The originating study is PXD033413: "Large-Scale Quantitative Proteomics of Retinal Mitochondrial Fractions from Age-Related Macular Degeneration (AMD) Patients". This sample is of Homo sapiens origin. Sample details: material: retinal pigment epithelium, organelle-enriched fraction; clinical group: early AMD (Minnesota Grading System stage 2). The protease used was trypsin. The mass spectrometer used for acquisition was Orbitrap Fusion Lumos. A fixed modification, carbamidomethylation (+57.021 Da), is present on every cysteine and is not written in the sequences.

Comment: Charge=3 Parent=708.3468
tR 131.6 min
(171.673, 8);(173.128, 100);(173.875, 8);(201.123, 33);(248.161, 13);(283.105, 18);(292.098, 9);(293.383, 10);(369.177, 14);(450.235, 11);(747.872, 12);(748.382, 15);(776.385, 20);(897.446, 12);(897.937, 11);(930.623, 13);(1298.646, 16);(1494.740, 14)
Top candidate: SLEGGGAGPVDYHLLMMFTK
Confidence in the match: probable, 90%
Alternatives: -
Mods: none
Monoisotopic mass: 2122.0227 Da
Precursor error: -2.0 ppm
Bonds covered: 6 of 19
Source protein: Xyloside xylosyltransferase 1 (XXYLT1, Q8NBI6)
Protein positions: 88-107
Taxon: Homo sapiens
Measured neutral mass: 2122.019 Da
Peaks accounted for:
(171.673, 8) (n/a);(173.128, 100) (a2);(173.875, 8) (n/a);(201.123, 33) (b2);(248.161, 13) (y2);(283.105, 18) (n/a);(292.098, 9) (n/a);(293.383, 10) (n/a);(369.177, 14) (b4-H2O);(450.235, 11) (n/a);(747.872, 12) (y12++);(748.382, 15) (n/a);(776.385, 20) (y13++);(897.446, 12) (y17++);(897.937, 11) (n/a);(930.623, 13) (n/a);(1298.646, 16) (y10);(1494.740, 14) (y12)